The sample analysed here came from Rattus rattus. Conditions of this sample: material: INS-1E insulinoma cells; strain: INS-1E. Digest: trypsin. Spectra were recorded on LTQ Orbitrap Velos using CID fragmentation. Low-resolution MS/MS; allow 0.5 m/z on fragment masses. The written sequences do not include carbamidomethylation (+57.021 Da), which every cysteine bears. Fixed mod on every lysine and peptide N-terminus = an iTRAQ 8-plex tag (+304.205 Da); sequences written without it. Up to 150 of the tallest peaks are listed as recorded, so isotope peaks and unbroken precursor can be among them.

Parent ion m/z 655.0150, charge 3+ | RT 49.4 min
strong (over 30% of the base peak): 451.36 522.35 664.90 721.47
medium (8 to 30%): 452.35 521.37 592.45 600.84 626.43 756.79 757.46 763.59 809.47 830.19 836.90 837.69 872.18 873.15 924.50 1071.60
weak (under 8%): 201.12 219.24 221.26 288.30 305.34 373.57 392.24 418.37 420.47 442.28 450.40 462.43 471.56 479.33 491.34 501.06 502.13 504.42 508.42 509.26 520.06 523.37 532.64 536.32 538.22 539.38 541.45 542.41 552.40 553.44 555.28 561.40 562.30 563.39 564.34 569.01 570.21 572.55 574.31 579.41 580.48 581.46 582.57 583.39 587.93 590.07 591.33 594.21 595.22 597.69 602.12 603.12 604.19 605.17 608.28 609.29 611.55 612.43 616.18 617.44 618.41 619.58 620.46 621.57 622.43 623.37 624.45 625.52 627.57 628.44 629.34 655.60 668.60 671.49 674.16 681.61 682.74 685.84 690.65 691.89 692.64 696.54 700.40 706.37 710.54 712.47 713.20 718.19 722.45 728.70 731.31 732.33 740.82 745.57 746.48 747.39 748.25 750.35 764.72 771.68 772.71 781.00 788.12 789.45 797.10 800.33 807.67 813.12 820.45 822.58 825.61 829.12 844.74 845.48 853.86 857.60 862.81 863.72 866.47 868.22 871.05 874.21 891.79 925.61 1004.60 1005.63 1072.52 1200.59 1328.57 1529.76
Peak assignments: y1 at 451.36, y2 at 522.35, y4 at 763.59, b2 at 509.26, b3 at 623.37, b5 at 809.47, b6 at 924.50, b7 at 1071.60, b8 at 1200.59, b8^2+ at 600.84, b9 at 1328.57, b9^2+ at 664.90, b10^2+ at 721.47, b11^2+ at 756.79, b2-H2O at 491.34, y1 13C at 452.35, y2 13C at 523.37, b3 13C at 624.45, y4 13C at 764.72, b6 13C at 925.61, b7 13C at 1072.52
What it could be:
  GFNGEDFEQLAK, 99%
Elemental formula: C74[13C]14H135N21[15N]2O27; Theoretical neutral mass: 1962.0308 Da; Mass error: -3.9 ppm; Backbone bonds with an ion: 9 of 11; Neutral mass: 1962.023 Da; Residues the ladder does not order: G1-F2, G4-E5